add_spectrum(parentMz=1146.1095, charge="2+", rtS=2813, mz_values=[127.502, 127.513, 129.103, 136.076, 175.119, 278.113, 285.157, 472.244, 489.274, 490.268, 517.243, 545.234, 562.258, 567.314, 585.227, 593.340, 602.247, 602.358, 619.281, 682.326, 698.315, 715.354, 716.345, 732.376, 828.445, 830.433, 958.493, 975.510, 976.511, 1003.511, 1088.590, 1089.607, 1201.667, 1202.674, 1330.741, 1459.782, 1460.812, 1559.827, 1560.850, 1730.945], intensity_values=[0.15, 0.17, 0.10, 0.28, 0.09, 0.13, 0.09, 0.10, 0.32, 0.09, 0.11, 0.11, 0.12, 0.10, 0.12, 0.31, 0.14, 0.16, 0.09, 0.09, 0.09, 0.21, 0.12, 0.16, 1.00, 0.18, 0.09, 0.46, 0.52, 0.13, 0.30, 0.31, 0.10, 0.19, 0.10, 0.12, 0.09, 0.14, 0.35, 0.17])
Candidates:
1) GNYNLGITEQIIFPEINIDK: 90%
Mods: none | Molecular formula: C104H163N25O33 | Calculated mass: 2290.1845 Da | Mass error: +8.7 ppm | Explained intensity: 60% | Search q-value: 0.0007 | Source protein: Large ribosomal subunit protein uL5 (rplE, F0RF04) | Observed mass: 2290.204 Da
Fragment matches:
y7	828.445
y8 M+1	976.511
y8	975.510
y4	489.274
y9	1088.590
imm(Y)	136.076
b7-17	715.354
b7	732.376
y5	602.358
y13	1559.827
b6-17	602.247
internal NY	278.113
b5	562.258
b5-17	545.234
y4-17	472.244
y10	1201.667
y1-18	129.103
internal PEINI	567.314
b6	619.281
y8-17	958.493

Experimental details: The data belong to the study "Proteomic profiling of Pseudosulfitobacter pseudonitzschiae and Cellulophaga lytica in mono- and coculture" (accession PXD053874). Species in the dataset: Cellulophaga lytica and Pseudosulfitobacter pseudonitzschiae. Recorded for this sample: material: cells from agar colonies; medium: RMAR agar (1.2% agar). The enzyme used for digestion was trypsin. Note that the data were acquired on Orbitrap Exploris 480 with HCD fragmentation.